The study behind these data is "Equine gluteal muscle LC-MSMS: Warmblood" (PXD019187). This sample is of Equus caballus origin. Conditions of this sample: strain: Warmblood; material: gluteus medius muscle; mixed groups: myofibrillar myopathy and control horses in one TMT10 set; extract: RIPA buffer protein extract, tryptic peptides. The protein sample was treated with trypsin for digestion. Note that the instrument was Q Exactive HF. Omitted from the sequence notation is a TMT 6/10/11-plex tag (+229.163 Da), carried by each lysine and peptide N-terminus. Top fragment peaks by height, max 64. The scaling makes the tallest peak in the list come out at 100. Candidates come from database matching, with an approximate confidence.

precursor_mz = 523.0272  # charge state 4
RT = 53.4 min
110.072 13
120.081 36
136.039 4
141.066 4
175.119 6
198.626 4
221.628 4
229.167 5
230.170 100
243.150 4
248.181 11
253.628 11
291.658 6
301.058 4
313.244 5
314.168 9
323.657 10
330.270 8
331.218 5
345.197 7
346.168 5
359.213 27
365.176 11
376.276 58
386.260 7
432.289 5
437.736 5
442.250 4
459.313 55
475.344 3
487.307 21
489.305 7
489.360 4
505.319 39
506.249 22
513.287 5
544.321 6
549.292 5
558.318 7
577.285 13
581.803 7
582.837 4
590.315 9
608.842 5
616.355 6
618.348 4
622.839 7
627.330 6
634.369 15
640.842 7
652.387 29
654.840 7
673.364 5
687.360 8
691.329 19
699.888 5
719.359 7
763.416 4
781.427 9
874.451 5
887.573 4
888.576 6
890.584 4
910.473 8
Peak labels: {"376.276": "y1 +K", "505.319": "y2 +E", "652.387": "y3 +F", "781.427": "y4 +E", "910.473": "y5 +E", "634.369": "y6(2+) +K", "699.888": "y7(2+) +M", "359.213": "b1 +E", "506.249": "b2 +M[+15.9949]", "577.285": "b3 +A", "691.329": "b4 +N", "590.315": "b6(2+) +MK", "654.840": "b7(2+) +E", "719.359": "b8(2+) +E", "487.307": "y2-H2O", "763.416": "y4-H2O", "442.250": "b2-CH4SO", "513.287": "b3-CH4SO", "627.330": "b4-CH4SO", "581.803": "b6-NH3(2+)", "331.218": "a1", "549.292": "a3", "489.305": "internal MK", "616.355": "internal KEE", "618.348": "internal MKE", "120.081": "immonium F", "230.170": "tag ion"}
Top candidate: EM[+15.9949]ANMKEEFEK
Certainty: 0.99
PTMs: oxidation on M2; Monoisotopic mass: 2088.0840 Da; Error: -2.1 ppm; Bond coverage: 10 of 10; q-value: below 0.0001; Neutral mass: 2088.080 Da